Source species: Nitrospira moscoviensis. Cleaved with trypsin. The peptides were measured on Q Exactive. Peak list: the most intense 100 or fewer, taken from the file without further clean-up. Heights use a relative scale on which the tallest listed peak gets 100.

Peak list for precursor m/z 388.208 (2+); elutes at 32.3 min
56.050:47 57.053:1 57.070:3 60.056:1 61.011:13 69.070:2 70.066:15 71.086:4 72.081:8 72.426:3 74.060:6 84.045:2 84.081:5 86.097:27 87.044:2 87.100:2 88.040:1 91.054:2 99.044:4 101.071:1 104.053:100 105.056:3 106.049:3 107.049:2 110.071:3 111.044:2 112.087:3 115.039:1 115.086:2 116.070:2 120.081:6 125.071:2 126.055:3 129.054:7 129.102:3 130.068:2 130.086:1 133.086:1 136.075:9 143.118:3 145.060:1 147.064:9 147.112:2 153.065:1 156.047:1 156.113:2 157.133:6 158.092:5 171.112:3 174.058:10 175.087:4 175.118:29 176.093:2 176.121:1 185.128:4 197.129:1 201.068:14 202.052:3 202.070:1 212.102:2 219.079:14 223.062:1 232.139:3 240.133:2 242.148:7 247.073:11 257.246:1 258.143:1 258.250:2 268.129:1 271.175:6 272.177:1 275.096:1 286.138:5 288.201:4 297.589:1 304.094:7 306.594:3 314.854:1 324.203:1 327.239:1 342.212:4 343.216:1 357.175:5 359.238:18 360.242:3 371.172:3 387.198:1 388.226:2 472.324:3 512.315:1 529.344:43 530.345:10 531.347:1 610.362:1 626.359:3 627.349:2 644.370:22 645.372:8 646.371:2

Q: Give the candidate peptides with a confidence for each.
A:
- MDGLAIR	0.99

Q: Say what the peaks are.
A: 86.097 = L/I immonium, 87.100 = L/I immonium M+1, 88.040 = D immonium, 104.053 = M immonium, 105.056 = M immonium M+1, 112.087 = R-NH3 immonium, 143.118 = int(GL-CO), 157.133 = int(LA-CO), 158.092 = y1-NH3, 171.112 = int(GL), 175.118 = y1, 176.121 = y1 M+1, 185.128 = int(LA), 219.079 = a2, 242.148 = int(GLA), 247.073 = b2, 271.175 = y2-NH3, 272.177 = y2-NH3 M+1, 286.138 = int(DGL), 288.201 = y2, 304.094 = b3, 342.212 = y3-NH3, 343.216 = y3-NH3 M+1, 357.175 = int(DGLA), 359.238 = y3, 360.242 = y3 M+1, 472.324 = y4, 512.315 = y5-NH3, 529.344 = y5, 530.345 = y5 M+1, 531.347 = y5 M+2, 626.359 = y6-H2O, 627.349 = y6-NH3, 644.370 = y6, 645.372 = y6 M+1, 646.371 = y6 M+2

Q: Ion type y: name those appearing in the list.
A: y1, y2, y3, y4, y5 and y6.